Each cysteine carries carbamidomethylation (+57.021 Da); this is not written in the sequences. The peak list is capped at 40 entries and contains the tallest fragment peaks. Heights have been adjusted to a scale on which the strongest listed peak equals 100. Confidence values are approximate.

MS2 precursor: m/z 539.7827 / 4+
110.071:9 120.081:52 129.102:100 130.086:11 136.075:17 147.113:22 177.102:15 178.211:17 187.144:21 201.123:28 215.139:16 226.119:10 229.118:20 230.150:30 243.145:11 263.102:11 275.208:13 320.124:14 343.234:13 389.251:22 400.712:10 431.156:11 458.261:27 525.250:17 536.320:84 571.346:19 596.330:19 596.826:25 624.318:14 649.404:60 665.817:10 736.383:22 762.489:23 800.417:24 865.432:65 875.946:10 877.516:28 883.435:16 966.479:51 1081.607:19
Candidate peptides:
1. TKIDLNDM(+15.99)QGFDILFNKK, 99%
Elemental formula: C96H154N24O30S; Theoretical neutral mass: 2155.0983 Da; Intensity explained: 68%; Cleavages seen: 13 of 17; Measured neutral mass: 2155.102 Da
Fragment matches:
immonium F 120.081
y1-H2O 129.102
y1-NH3 130.086
y1 147.113
internal ID-CO 201.123
internal ID 229.118
b2 230.150
internal NK 243.145
internal FD 263.102
y2 275.208
internal GFD 320.124
b3 343.234
y3 389.251
b7^2 400.712
b4 458.261
y4 536.320
b5 571.346
y10-H2O^2 596.330
y10-NH3^2 596.826
y5 649.404
y6 762.489
b7 800.417
y7 877.516
y9 1081.607

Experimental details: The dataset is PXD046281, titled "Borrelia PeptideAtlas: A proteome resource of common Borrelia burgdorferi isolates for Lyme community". The analysed material came from Borreliella burgdorferi. Sample details: run type: fraction series; strain: B31-5A4; extract: total proteome, high pH reversed-phase fractionation; fraction: fraction 12.